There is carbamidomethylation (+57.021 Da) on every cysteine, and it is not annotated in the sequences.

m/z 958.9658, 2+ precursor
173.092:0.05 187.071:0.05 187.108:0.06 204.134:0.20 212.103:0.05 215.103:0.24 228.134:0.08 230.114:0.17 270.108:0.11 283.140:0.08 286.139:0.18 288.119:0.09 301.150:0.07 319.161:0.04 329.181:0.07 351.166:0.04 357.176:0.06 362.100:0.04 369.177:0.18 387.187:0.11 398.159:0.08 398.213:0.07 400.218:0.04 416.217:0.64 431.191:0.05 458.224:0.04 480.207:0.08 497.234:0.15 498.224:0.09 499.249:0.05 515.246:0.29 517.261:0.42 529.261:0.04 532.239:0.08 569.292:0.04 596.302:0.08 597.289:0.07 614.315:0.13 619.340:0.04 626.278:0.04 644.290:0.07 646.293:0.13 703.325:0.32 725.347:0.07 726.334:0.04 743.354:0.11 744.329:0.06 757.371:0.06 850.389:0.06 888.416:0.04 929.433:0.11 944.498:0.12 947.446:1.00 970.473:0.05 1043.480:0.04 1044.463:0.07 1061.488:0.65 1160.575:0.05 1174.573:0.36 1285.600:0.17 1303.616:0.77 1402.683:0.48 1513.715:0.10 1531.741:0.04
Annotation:
m/z 204.134: y2 +GK
m/z 319.161: y3 +D
m/z 416.217: y4 +P
m/z 517.261: y5 +T
m/z 703.325: y7 +GE
m/z 850.389: y8 +F
m/z 947.446: y9 +P
m/z 1061.488: y10 +N
m/z 1174.573: y11 +I
m/z 1303.616: y12 +E
m/z 1402.683: y13 +V
m/z 215.103: b2 +VD
m/z 286.139: b3 +A
m/z 387.187: b4 +T
m/z 515.246: b5 +Q
m/z 614.315: b6 +V
m/z 743.354: b7 +E
m/z 301.150: y3-H2O
m/z 499.249: y5-H2O
m/z 929.433: y9-H2O
m/z 1043.480: y10-H2O
m/z 1044.463: y10-NH3
m/z 1285.600: y12-H2O
m/z 1513.715: y14-NH3
m/z 369.177: b4-H2O
m/z 497.234: b5-H2O
m/z 498.224: b5-NH3
m/z 596.302: b6-H2O
m/z 597.289: b6-NH3
m/z 725.347: b7-H2O
m/z 726.334: b7-NH3
m/z 187.108: a2
m/z 173.092: int. AT
m/z 187.071: int. DA
m/z 212.103: int. NP
m/z 228.134: int. QV
m/z 230.114: int. TQ
m/z 270.108: int. PDG
m/z 288.119: int. DAT
m/z 329.181: int. TQV
m/z 357.176: int. QVE
m/z 400.218: int. ATQV
m/z 431.191: int. PFGE
m/z 458.224: int. TQVE
m/z 532.239: int. PFGET
Ranked matches:
* VDATQVEINPFGETPDGK (99%)
Mods: none
Formula: C83H129N21O31
Calculated monoisotopic mass: 1915.9163 Da
Precursor error: +0.4 ppm
Share of listed intensity explained: 88%
Source protein: Succinate--CoA ligase [GDP-forming] subunit beta, mitochondrial (NEMVEDRAFT_v1g163681, A7RX31)
Organism: Nematostella vectensis
Order not fixed by the main ion series: V1-D2, G12-E13, G17-K18

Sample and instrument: The sample material stems from Nematostella vectensis. Digestion protease: trypsin. The mass spectrometer was Q Exactive. Where isotope peaks gave a fragment's charge, it was converted to its singly charged m/z.